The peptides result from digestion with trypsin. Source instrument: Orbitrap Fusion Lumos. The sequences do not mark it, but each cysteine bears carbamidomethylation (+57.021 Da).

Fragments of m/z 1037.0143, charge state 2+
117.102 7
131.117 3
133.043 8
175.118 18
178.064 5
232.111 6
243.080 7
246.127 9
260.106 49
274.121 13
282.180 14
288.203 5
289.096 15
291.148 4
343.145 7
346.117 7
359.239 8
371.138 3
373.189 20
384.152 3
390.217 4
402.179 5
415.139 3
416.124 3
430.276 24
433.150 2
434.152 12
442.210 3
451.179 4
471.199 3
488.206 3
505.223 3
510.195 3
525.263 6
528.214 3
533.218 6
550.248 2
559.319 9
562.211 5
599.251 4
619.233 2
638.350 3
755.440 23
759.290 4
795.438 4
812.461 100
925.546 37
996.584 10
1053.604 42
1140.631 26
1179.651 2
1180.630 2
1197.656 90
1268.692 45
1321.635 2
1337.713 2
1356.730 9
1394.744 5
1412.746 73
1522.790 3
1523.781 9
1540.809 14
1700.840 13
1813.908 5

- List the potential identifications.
  VCLCQGSAGSGAIGPVEAAIR
P(correct): 99%
Also possible: none found

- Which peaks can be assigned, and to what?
  y8+ 812.461, y13+ 1197.656, y16+ 1412.746, b2+ 260.106, y14+ 1268.692, y11+ 1053.604, y9+ 925.546, y12+ 1140.631, y4+ 430.276, y7+ 755.440, b3+ 373.189, y1+ 175.118, internal-CQ 289.096, y17+ 1540.809, y18+ 1700.840, internal-CL 274.121, internal-CLC 434.152, y10+ 996.584, y5+ 559.319, y17-NH3+ 1523.781, internal-CL-CO 246.127, immonium C(cam) 133.043, y3+ 359.239, internal-CQG 346.117, b4+ 533.218, a2+ 232.111, y16-H2O+ 1394.744, y2+ 288.203, internal-CLCQ 562.211, y19+ 1813.908, internal-LCQ 402.179, y8-NH3+ 795.438, a4+ 505.223, y17-H2O+ 1522.790, internal-CQGS 433.150, y13-NH3+ 1180.630, y13-H2O+ 1179.651, y15-H2O+ 1337.713

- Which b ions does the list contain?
  b2, b3 and b4.

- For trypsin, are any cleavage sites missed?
  There are none.